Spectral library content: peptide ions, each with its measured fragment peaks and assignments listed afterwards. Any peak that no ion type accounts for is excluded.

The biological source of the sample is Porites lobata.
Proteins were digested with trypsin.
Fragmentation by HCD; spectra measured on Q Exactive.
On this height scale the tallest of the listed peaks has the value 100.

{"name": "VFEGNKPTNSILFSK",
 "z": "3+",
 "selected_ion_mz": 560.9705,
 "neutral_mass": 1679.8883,
 "ms2": [[120.081, 100, "Imm-F"], [129.102, 42, "y1-18"], [130.086, 5, "y1-17"], [147.113, 12, "y1"], [201.123, 12, "int(SI)"], [216.135, 4, "y2-18"], [219.149, 79, "a2"], [234.145, 22, "y2"], [243.145, 5, "int(NK)"], [247.144, 19, "b2"], [249.123, 9, "int(FE-28)"], [277.118, 8, "int(FE)"], [381.213, 16, "y3"], [494.297, 13, "y4"], [567.829, 6, "y10^2"], [626.351, 4, "int(PTNSIL)"], [653.363, 12, "y12^2"], [694.412, 3, "y6"], [708.877, 19, "y13-18^2"], [717.882, 24, "y13^2"], [791.417, 15, "y14^2"], [808.457, 3, "y7"], [909.505, 4, "y8"], [1006.556, 47, "y9"]]}
Estimated probability: 99%

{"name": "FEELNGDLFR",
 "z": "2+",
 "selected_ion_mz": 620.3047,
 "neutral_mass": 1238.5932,
 "ms2": [[86.097, 39, "Imm-L/I"], [102.055, 8, "Imm-E"], [120.081, 100, "Imm-F"], [175.119, 14, "y1"], [229.118, 6, "int(DL)"], [249.123, 61, "a2"], [259.093, 5, "int(EE)"], [277.118, 47, "b2"], [322.188, 6, "y2"], [406.161, 19, "b3"], [435.271, 16, "y3"], [607.320, 17, "y5"], [704.334, 4, "y6-17"], [721.363, 30, "y6"], [834.446, 20, "y7"], [945.476, 4, "y8-18"], [963.489, 32, "y8"], [1092.530, 4, "y9"]]}
Estimated probability: 99%

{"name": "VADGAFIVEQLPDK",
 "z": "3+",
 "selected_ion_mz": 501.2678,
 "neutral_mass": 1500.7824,
 "ms2": [[120.081, 81, "Imm-F"], [129.102, 24, "y1-18"], [130.086, 18, "y1-17"], [143.118, 15, "a2"], [147.112, 39, "y1"], [244.093, 23, "int(ADG)"], [262.139, 15, "y2"], [276.134, 16, "int(GAF)"], [357.177, 15, "int(VEQ)"], [359.192, 100, "y3"], [472.276, 21, "y4"], [561.266, 20, "b6"], [600.337, 15, "y5"], [729.377, 38, "y6"], [828.446, 35, "y7"]]}
Estimated probability: 99%

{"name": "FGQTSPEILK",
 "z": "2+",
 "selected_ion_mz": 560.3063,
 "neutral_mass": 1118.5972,
 "ms2": [[84.045, 15, "Imm-E-18"], [86.097, 12, "Imm-L/I"], [101.071, 39, "Imm-Q"], [120.081, 100, "Imm-F"], [129.102, 7, "y1-18"], [130.086, 7, "y1-17"], [147.113, 13, "y1"], [177.102, 14, "a2"], [186.087, 7, "int(GQ)"], [205.097, 19, "b2"], [227.103, 7, "int(PE)"], [260.197, 12, "y2"], [305.160, 4, "a3"], [333.156, 11, "b3"], [340.187, 7, "int(PEI)"], [373.280, 7, "y3"], [449.255, 18, "y8-18^2"], [477.766, 4, "y9-18^2"], [599.376, 19, "y5"], [686.408, 14, "y6"], [787.456, 30, "y7"], [898.484, 4, "y8-17"], [972.534, 14, "y9"]]}
Estimated probability: 99%

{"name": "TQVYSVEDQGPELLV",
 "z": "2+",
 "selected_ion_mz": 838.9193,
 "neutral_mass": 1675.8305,
 "ms2": [[136.076, 24, "Imm-Y"], [230.113, 100, "b2"], [231.170, 38, "y2"], [284.124, 32, "int(GPE)"], [329.182, 59, "b3"], [340.186, 31, "int(PEL)"], [397.208, 14, "int(GPEL)"], [492.245, 14, "b4"], [660.336, 16, "b6-18"], [678.344, 12, "b6"], [1107.489, 14, "b10"], [1333.589, 12, "b12"]]}
Estimated probability: 99%